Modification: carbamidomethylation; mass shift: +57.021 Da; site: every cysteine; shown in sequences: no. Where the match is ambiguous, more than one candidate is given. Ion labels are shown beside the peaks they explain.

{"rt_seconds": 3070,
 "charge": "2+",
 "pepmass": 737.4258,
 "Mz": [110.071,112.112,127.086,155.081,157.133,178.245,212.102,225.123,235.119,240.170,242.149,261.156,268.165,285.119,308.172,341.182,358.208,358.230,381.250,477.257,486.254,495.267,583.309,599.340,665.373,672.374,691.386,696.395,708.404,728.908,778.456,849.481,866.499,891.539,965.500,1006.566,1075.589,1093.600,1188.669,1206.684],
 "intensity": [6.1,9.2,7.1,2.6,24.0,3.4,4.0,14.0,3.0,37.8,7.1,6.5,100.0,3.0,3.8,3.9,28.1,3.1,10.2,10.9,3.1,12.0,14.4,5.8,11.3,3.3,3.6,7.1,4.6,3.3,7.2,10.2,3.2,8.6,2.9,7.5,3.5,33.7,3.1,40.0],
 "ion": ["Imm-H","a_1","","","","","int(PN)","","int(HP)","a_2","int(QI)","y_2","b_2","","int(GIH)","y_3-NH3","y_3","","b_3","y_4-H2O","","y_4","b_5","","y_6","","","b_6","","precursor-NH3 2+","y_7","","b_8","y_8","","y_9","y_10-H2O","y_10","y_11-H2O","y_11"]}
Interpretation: (+26.02)-IQISDLLGIHPNK
Probability correct: 85%
Could also be: something else (prob. 15%)
Monoisotopic mass: 1472.8351 Da
Precursor mass error: +1.3 ppm
Bond coverage: 10 of 12
Order not fixed by the main ion series: I1-Q2, N12-K13

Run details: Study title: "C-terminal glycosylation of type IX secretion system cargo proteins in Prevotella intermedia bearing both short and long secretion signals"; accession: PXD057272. The biological material was derived from Prevotella intermedia ATCC 25611 = DSM 20706. Recorded for this sample: strain: ATCC 25611; medium: brain-heart infusion and tryptic soy broth with hemin, vitamin K and cysteine; time: 24 h growth. Protease: trypsin. MS/MS acquired on Orbitrap Fusion Lumos.